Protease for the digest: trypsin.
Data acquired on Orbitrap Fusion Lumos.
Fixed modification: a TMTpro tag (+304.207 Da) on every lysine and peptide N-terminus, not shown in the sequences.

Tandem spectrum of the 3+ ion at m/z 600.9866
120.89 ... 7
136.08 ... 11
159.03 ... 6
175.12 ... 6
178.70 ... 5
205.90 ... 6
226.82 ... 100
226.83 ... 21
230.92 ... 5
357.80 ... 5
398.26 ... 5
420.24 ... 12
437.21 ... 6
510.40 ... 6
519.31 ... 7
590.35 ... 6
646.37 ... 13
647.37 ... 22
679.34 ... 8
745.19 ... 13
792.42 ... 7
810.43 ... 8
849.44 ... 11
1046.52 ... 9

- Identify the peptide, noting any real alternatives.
  DVAGYAAGLELFDR, probability 0.99

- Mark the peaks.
  136.08 [imm. Y] | 175.12 [y1] | 420.24 [b1] | 437.21 [y3] | 519.31 [b2] | 590.35 [b3] | 647.37 [b4] | 679.34 [y5] | 792.42 [y6] | 810.43 [b5] | 849.44 [y7]